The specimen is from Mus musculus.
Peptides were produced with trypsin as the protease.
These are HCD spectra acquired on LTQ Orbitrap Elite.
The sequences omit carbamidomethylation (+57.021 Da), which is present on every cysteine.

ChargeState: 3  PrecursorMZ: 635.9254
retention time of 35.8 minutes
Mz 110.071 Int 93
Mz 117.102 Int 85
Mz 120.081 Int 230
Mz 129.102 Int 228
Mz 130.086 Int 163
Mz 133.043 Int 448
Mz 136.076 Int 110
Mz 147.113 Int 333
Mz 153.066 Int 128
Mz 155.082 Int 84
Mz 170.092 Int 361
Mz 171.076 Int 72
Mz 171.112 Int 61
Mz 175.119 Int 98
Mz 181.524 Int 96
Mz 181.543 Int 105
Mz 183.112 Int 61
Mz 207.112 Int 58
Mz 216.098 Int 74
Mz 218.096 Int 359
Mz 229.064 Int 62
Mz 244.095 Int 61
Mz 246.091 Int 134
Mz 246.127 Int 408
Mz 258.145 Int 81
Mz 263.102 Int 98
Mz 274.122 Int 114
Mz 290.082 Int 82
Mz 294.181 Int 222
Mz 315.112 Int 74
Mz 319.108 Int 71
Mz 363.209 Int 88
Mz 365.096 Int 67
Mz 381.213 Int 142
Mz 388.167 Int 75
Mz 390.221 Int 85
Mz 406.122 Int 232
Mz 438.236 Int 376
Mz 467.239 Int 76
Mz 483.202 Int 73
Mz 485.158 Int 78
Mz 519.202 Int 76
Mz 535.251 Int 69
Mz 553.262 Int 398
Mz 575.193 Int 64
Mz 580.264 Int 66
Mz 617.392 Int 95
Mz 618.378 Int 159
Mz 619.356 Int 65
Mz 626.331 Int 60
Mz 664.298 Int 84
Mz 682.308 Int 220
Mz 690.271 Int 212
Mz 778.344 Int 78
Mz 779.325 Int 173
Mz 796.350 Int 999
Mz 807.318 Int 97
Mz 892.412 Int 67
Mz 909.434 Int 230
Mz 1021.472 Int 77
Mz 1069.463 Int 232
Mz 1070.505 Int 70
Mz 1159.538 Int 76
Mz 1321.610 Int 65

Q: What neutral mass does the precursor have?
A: 1904.754 Da, found by subtracting 1.00728 from the m/z and multiplying the difference by 3.

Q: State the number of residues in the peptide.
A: 16 amino acid residues.

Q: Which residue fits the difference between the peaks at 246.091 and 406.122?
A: It works out to 160.031, which fits cysteine (C) with carbamidomethylation (residue mass 160.031).

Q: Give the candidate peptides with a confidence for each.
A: NMCLNGM[+15.9949]CINEDGSFK (99%)

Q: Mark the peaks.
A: imm(F) at 120.081, y(1)-H2O at 129.102, y(1)-NH3 at 130.086, imm(C(cam)) at 133.043, y(1) at 147.113, internal NE-CO at 216.098, a(2) at 218.096, b(2)-NH3 at 229.064, internal NE at 244.095, b(2) at 246.091, internal CL-CO at 246.127, internal CL at 274.122, y(2) at 294.181, internal NGM[+15.9949] at 319.108, internal GM[+15.9949]C at 365.096, y(3) at 381.213, internal CLN at 388.167, b(3) at 406.122, y(4) at 438.236, b(4) at 519.202, y(5)-H2O at 535.251, y(5) at 553.262, y(6)-H2O at 664.298, y(6) at 682.308, b(6) at 690.271, y(7)-H2O at 778.344, y(7)-NH3 at 779.325, y(7) at 796.350, y(8)-NH3 at 892.412, y(8) at 909.434, y(9) at 1069.463

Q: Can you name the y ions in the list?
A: y1, y2, y3, y4, y5, y6, y7, y8 and y9.